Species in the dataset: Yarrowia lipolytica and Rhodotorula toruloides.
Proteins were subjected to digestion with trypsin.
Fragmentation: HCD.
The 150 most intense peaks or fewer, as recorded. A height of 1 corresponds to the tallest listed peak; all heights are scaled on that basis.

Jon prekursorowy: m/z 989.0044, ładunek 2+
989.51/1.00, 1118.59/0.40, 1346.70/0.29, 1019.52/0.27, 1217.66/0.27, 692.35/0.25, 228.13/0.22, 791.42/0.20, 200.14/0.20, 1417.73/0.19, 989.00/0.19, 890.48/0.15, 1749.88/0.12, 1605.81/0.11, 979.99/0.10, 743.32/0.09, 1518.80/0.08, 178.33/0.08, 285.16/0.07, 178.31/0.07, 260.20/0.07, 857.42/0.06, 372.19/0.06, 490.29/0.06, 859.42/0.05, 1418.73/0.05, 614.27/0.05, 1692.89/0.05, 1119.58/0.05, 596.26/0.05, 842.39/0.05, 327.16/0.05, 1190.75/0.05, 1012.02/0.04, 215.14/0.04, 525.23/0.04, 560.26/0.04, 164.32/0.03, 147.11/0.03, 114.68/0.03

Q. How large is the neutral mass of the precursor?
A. (m/z − 1.00728) × 2 = 1975.994 Da.

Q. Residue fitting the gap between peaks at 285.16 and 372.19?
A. Gap of 87.03 observed, consistent with residue mass 87.03 for serine (S).

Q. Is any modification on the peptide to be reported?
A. The answer is no.

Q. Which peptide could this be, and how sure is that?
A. NLGSSTAEVVEVVSDTELK
How sure: 99%
Alternatives: none close

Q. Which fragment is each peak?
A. y1 = 147.11, y2 = 260.20, y4 = 490.29, y6 = 692.35, y7 = 791.42, y8 = 890.48, y9 = 1019.52, y10 = 1118.59, y11 = 1217.66, y12 = 1346.70, y13 = 1417.73, y14 = 1518.80, y15 = 1605.81, y17 = 1749.88, b2 = 228.13, b3 = 285.16, b4 = 372.19, b6 = 560.26, b9 = 859.42, b7-NH3 = 614.27, b8-NH3 = 743.32, b9-NH3 = 842.39, a2 = 200.14, precursor-H2O++ = 979.99, y13 isotope = 1418.73

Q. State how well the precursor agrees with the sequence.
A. m/z (calc) = 989.0048; error = -0.4 ppm.